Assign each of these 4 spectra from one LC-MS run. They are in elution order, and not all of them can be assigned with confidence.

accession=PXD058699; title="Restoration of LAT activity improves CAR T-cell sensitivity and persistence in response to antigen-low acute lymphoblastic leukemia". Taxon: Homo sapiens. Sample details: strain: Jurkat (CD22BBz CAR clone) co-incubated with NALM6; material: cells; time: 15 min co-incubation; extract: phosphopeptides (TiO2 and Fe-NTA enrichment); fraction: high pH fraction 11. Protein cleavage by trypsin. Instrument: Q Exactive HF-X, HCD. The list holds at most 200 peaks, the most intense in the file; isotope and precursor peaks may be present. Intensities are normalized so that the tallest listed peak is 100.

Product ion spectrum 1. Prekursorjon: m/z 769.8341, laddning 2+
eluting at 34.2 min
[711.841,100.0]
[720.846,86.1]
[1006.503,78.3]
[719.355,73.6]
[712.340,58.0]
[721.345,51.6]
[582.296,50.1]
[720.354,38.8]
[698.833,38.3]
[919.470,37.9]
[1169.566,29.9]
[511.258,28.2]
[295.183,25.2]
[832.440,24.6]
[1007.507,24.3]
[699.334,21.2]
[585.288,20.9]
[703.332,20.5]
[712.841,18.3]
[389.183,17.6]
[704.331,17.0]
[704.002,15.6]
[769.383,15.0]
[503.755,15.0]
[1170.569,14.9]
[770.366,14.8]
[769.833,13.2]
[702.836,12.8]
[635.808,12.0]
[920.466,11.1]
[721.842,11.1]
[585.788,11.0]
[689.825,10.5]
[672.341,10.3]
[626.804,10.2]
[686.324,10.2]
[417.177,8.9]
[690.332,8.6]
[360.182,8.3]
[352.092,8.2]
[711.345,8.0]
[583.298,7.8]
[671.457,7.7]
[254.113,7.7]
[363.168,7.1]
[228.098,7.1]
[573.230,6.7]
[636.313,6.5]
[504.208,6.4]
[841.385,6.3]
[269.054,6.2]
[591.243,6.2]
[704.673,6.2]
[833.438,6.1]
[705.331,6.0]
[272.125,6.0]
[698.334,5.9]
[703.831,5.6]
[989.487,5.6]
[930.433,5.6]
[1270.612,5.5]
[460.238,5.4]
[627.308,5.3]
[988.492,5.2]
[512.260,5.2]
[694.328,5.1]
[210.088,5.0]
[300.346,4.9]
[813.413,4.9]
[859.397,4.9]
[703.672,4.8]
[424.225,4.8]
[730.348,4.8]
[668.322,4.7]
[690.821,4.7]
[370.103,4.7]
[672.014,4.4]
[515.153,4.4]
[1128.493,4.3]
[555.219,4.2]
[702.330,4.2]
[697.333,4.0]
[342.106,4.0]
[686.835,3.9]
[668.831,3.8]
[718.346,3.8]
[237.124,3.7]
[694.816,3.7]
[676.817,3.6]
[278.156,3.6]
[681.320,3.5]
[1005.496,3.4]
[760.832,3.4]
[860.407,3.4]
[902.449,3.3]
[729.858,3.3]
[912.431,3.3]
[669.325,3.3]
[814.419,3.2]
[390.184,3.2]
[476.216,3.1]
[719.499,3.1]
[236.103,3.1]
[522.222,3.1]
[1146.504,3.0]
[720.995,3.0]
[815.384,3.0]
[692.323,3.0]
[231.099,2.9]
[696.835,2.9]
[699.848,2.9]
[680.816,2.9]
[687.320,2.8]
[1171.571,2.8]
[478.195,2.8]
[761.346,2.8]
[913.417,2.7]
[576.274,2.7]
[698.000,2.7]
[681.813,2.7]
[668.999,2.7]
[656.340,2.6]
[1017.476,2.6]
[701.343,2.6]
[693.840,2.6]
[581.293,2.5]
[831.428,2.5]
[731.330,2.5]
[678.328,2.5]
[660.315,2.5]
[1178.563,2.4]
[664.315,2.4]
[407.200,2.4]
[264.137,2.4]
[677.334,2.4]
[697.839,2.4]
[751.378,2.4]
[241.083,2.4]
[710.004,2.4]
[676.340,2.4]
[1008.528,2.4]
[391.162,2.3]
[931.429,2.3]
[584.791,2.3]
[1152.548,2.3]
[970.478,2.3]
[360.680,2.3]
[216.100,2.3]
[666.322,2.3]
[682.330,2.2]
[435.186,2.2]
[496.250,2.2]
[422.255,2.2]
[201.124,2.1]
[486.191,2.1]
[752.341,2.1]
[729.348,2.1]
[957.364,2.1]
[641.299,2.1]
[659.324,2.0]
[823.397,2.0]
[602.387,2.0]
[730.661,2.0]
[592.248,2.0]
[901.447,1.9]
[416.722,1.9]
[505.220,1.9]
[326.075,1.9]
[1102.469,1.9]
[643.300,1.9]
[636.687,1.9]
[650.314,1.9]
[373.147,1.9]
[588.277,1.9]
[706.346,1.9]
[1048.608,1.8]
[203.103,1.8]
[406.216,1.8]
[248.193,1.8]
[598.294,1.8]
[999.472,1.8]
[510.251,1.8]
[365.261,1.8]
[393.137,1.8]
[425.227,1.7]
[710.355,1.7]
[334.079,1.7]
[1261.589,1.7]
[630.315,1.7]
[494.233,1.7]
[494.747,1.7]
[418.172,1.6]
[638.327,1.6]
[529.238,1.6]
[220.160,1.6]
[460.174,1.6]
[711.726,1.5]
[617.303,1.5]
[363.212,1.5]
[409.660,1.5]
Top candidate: S[+79.9663]TTYSSLHASENR[+6.0201] [favoured] or ST[+79.9663]TYSSLHASENR[+6.0201] [outside chance]
Protein's organism: Homo sapiens
Ions assigned for the first candidate:
internal SL 201.124
internal TT 203.103
b2 269.054
b3-H3PO4 272.125
y2-NH3 278.156
y2 295.183
a3 342.106
b3-H2O 352.092
y6++ 360.182
y6++ iso1 360.680
b3 370.103
y3-H2O 406.216
y3-NH3 407.200
y7++ 416.722
y3 424.225
y3 iso1 425.227
b4-H3PO4 435.186
y8++ 460.238
y4-NH3 494.233
y9-H2O++ 494.747
y9++ 503.755
y4 511.258
y4 iso1 512.260
b4-H2O 515.153
b5-H3PO4 522.222
y5 582.296
y5 iso1 583.298
y10++ 585.288
y10++ iso1 585.788
y11-H2O++ 626.804
y11-H2O++ iso1 627.308
y11++ 635.808
y11++ iso1 636.313
y12-H2O++ 677.334
y6-H2O 701.343
y6-NH3 702.330
y6 719.355
y6 iso1 720.354
parent-H3PO4++ 720.846
parent-H3PO4++ iso1 721.345
parent-H3PO4++ iso2 721.842
parent-H2O++ 760.832
parent++ 769.833
y7 832.440
y7 iso1 833.438
b8-H3PO4 859.397
b8-H3PO4 iso1 860.407
y8-NH3 902.449
y8 919.470
y8 iso1 920.466
b9-H3PO4 930.433
b9-H3PO4 iso1 931.429
y9-H2O 988.492
y9-H2O iso1 989.487
y9 1006.503
y9 iso1 1007.507
b11-H3PO4 1146.504
y10-NH3 1152.548
y10 1169.566
y10 iso1 1170.569
y10 iso2 1171.571
y11 1270.612

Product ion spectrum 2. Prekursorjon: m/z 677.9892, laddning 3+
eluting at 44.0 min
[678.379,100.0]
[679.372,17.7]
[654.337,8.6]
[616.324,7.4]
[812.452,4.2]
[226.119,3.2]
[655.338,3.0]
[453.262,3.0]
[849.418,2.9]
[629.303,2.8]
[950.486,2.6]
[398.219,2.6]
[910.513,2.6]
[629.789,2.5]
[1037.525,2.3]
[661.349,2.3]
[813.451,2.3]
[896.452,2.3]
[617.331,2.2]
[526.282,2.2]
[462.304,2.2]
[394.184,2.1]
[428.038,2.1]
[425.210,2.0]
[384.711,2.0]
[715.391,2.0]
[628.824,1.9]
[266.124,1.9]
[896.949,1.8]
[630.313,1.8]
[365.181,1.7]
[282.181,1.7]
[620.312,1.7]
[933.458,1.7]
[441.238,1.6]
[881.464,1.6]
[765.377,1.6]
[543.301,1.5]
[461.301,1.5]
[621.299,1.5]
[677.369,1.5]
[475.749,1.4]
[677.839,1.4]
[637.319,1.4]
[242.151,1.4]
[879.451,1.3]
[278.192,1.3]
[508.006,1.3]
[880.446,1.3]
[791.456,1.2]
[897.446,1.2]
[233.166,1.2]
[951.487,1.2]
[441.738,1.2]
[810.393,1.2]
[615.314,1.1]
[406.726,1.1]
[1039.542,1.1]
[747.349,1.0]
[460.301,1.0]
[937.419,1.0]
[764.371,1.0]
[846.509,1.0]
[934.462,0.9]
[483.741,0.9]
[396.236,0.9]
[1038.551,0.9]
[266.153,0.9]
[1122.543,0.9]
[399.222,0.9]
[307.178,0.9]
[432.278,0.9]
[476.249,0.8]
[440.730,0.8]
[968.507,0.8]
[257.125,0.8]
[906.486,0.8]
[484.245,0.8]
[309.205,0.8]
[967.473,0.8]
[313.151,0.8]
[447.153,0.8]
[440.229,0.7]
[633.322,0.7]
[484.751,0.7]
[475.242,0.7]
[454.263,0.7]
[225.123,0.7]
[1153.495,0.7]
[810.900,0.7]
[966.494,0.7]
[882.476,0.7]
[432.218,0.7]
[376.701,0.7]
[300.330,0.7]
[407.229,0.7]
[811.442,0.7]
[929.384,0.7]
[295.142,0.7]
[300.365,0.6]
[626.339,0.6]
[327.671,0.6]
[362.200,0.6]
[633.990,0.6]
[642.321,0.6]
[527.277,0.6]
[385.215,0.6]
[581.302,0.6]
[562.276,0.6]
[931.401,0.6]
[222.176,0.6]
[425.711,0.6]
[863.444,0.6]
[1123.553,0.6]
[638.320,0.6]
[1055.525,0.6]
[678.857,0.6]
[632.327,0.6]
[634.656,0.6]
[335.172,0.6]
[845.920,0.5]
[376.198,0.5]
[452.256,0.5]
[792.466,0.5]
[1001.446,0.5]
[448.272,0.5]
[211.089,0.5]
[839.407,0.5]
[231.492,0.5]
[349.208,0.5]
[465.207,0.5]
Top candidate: FIHQQPQSSS[+79.9663]PVYGSSAK[+4.0251] [probable] or FIHQQPQSS[+79.9663]SPVYGSSAK[+4.0251] [outside chance]
Matched intensity: 23%
Protein's organism: Homo sapiens
Ions assigned for the first candidate:
y2 222.176
a2 233.166
internal PQS-H2O 295.142
y3 309.205
internal PQS 313.151
b5++ 327.671
b6++ 376.198
internal HQQ 394.184
y4 396.236
b3 398.219
b3 iso1 399.222
y8++ 406.726
y8++ iso1 407.229
b7++ 440.229
b7++ iso1 440.730
y9-H3PO4++ 441.238
y9-H3PO4++ iso1 441.738
y5 453.262
y5 iso1 454.263
b8++ 483.741
b8++ iso1 484.245
b4 526.282
y6 616.324
y6 iso1 617.331
a5 626.339
b5-NH3 637.319
b5-NH3 iso1 638.320
b5 654.337
b5 iso1 655.338
y7 715.391
y8 812.452
y8 iso1 813.451
b7 879.451
b7 iso1 880.446
y9-H3PO4 881.464
b8 966.494
y10-H3PO4 968.507
y11-H3PO4 1055.525
b10-H3PO4 1122.543
b10-H3PO4 iso1 1123.553
y11 1153.495

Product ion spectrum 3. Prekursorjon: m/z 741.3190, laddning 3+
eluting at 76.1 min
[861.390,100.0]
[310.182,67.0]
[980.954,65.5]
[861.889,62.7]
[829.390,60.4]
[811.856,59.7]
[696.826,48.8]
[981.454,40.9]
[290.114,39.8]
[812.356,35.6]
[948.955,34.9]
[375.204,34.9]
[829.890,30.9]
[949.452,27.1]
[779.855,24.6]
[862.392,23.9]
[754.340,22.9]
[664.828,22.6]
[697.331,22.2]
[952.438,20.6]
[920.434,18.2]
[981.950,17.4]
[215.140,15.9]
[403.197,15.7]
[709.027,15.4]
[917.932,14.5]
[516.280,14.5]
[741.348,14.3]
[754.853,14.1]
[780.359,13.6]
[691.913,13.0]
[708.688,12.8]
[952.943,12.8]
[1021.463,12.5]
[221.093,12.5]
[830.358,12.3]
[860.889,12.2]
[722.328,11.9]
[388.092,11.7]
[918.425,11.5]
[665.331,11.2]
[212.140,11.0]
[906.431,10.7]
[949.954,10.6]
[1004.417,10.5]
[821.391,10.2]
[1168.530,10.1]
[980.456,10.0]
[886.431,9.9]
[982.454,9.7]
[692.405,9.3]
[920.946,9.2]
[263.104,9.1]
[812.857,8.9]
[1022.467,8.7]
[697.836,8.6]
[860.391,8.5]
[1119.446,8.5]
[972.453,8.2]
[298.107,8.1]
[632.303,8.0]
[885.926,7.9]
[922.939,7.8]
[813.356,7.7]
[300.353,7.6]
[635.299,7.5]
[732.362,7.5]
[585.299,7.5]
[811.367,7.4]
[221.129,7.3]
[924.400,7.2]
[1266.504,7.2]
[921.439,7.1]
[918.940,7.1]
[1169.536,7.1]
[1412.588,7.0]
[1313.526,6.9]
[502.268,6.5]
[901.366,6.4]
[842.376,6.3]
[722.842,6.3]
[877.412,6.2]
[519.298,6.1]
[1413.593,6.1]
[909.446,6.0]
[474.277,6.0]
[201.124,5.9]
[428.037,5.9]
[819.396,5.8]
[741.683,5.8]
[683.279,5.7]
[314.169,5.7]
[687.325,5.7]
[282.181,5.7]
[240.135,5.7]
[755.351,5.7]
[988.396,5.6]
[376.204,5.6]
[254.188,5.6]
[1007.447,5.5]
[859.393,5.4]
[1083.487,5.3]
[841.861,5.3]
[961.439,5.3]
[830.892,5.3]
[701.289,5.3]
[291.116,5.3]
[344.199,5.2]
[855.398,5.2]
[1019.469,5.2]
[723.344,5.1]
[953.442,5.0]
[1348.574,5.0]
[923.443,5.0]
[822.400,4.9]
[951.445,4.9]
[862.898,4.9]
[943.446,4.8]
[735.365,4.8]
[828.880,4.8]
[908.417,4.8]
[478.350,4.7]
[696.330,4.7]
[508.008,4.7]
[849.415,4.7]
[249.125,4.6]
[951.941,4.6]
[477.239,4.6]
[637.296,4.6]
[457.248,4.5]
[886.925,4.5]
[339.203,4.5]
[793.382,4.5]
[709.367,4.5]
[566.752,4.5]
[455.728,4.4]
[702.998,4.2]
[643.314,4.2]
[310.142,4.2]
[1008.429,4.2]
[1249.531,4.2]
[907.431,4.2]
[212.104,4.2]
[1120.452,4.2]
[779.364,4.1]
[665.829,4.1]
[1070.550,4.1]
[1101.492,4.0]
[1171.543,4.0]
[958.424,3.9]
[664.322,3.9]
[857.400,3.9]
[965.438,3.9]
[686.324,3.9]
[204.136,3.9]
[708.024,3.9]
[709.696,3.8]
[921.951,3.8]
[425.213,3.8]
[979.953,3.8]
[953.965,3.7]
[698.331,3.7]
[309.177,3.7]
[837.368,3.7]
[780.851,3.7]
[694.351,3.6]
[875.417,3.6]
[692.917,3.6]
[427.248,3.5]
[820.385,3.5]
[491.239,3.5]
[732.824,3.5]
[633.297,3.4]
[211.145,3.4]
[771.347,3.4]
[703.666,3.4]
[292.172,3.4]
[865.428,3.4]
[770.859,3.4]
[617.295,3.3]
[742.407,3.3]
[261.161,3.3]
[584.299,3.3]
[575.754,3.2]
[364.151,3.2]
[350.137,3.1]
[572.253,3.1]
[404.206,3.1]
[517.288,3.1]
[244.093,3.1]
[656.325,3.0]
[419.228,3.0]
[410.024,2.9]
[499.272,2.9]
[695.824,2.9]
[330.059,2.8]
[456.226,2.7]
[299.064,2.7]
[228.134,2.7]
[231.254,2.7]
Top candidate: YGS[+79.9663]IVDDER[+6.0201]LSAEEM[+15.9949]DER[+6.0201] [secure]
Matched intensity: 52%
Protein's organism: Homo sapiens
Ions assigned:
internal LS 201.124
b2 221.093
b3-H3PO4 290.114
b3-H3PO4 iso1 291.116
y2-H2O 292.172
y2 310.182
b3 388.092
b4-H3PO4 403.197
y3 425.213
b5-H3PO4 502.268
b6-H3PO4 617.295
y10++ 632.303
y11-CH4SO++ 664.828
y11-CH4SO++ iso1 665.331
y11-CH4SO++ iso2 665.829
y5-H2O 683.279
y11++ 696.826
y11++ iso1 697.331
y11++ iso2 697.836
y11++ iso3 698.331
y5 701.289
y12++ 754.340
y13-CH4SO++ 779.855
y13-CH4SO++ iso1 780.359
y13++ 811.856
y13++ iso1 812.356
y13++ iso2 812.857
y13++ iso3 813.356
y14-CH4SO++ 829.390
y14-CH4SO++ iso1 829.890
y7-CH4SO 837.368
y14++ 861.390
y14++ iso1 861.889
y14++ iso2 862.392
y14++ iso3 862.898
y15-CH4SO++ 885.926
y15-CH4SO++ iso1 886.431
y15-CH4SO++ iso2 886.925
y7 901.366
y15++ 917.932
y15++ iso1 918.425
y8-CH4SO 924.400
y16-H3PO4++ 952.438
y16-H3PO4++ iso1 952.943
y16-H3PO4++ iso2 953.442
y17-H3PO4++ 980.954
y17-H3PO4++ iso1 981.454
y17-H3PO4++ iso2 981.950
y17-H3PO4++ iso3 982.454
y8 988.396
y9-H2O 1083.487
y9 1101.492

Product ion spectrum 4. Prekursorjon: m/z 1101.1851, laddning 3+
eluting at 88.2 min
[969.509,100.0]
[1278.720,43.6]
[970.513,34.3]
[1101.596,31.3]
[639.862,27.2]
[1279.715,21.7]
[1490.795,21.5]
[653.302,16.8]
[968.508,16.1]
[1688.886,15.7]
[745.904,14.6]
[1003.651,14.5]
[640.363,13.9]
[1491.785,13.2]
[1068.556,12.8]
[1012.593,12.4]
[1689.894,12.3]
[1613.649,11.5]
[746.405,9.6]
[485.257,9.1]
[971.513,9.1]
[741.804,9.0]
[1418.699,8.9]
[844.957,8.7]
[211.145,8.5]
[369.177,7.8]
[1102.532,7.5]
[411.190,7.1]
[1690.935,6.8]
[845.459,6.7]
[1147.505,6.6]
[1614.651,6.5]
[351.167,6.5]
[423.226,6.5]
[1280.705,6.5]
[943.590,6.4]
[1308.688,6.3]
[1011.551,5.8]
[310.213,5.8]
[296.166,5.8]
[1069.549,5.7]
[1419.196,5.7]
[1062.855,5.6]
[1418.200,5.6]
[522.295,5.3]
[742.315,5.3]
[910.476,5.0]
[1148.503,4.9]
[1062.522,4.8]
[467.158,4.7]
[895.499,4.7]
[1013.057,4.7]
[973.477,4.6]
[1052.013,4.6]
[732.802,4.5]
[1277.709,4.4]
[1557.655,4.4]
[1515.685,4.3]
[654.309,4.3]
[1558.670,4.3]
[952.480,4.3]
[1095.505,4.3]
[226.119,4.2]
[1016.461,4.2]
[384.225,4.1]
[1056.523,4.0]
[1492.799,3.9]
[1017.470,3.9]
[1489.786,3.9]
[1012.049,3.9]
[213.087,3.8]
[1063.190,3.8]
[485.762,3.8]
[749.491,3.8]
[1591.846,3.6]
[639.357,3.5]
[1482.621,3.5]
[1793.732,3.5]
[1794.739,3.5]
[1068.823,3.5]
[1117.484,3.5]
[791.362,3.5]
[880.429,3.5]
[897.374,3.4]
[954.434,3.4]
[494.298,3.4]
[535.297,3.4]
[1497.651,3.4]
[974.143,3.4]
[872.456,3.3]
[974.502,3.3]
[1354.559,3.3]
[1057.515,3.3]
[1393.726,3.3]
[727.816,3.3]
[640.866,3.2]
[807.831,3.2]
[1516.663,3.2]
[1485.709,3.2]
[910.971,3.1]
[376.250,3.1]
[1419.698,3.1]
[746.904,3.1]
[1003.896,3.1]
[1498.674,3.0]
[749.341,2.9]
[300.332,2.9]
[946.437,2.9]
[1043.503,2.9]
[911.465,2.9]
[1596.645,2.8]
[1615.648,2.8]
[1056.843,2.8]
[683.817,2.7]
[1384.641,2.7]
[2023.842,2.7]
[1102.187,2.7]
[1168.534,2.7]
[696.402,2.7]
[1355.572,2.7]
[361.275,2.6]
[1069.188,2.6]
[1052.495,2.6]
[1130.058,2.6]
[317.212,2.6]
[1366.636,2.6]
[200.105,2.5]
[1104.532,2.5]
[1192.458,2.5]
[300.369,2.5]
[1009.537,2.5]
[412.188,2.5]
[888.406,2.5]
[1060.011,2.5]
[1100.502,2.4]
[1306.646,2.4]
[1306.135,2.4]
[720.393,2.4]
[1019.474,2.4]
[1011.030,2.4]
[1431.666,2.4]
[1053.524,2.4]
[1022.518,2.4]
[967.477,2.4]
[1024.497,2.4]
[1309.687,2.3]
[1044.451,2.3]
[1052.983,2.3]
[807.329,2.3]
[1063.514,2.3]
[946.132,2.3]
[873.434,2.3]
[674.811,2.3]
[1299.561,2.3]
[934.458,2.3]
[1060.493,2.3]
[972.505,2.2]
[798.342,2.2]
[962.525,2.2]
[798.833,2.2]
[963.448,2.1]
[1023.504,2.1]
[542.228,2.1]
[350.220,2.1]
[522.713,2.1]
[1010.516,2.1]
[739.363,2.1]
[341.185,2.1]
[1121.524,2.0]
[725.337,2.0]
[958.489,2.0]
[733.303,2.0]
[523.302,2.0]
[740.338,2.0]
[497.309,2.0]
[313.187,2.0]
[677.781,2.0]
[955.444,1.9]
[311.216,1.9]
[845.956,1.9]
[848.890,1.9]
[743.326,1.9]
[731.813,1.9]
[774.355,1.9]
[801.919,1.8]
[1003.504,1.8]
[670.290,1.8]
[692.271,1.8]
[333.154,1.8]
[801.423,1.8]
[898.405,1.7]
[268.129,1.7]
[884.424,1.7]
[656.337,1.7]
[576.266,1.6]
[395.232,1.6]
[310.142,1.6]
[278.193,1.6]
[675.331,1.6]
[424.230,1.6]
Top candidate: T[+79.9663]PSTPQSQHFYQMPTPDPLVPSK[+4.0251]PMEDR[+6.0201] [favoured] or TPST[+79.9663]PQSQHFYQMPTPDPLVPSK[+4.0251]PMEDR[+6.0201] [outside chance] or TPS[+79.9663]TPQSQHFYQMPTPDPLVPSK[+4.0251]PMEDR[+6.0201] [outside chance]
Protein's organism: Homo sapiens
Ions assigned for the first candidate:
internal PL 211.145
internal PD 213.087
internal PQ 226.119
b3-H3PO4 268.129
y2 296.166
internal PDP 310.142
internal PLV 310.213
internal PLV iso1 311.216
internal PSK[+4.0251] 317.212
b4-H3PO4 369.177
internal PTPD 411.190
internal PDPL 423.226
internal PDPL iso1 424.230
b4 467.158
y8++ 485.257
y8++ iso1 485.762
internal PLVPS 494.298
internal PDPLV 522.295
b9++ 522.713
internal PDPLV iso1 523.302
y11++ 639.862
y11++ iso1 640.363
y11++ iso2 640.866
y5 653.302
y5 iso1 654.309
b11++ 677.781
b6 692.271
internal PQSQHF 725.337
b12-H2O++ 732.802
b12-H2O++ iso1 733.303
b12++ 741.804
y13++ 745.904
y13++ iso1 746.405
y13++ iso2 746.904
b13++ 807.329
b13++ iso1 807.831
y15++ 844.957
y15++ iso1 845.459
y15++ iso2 845.956
y7 872.456
b15-H2O++ 897.374
y16++ 910.476
y16++ iso1 910.971
y16++ iso2 911.465
b9-H3PO4 946.437
y8-NH3 952.480
b17-H3PO4++ 963.448
y8 969.509
y8 iso1 970.513
y8 iso2 971.513
y17++ 974.502
b17-NH3++ 1003.896
y9 1068.556
parent-NH3+++ 1095.505
b19++ 1117.484
y11 1278.720
y11 iso1 1279.715
b11 1354.559
b11 iso1 1355.572
b12-H3PO4 1384.641
y12 1393.726
y24++ 1418.200
y24++ iso1 1418.699
y24++ iso2 1419.196
y24++ iso3 1419.698
b12 1482.621
y13 1490.795
b13-H3PO4 1515.685
y14 1591.846
b13-NH3 1596.645
b13 1613.649
b13 iso1 1614.651
b13 iso2 1615.648
y15 1688.886
y15 iso1 1689.894
b15-H2O 1793.732
b15-H2O iso1 1794.739
b17 2023.842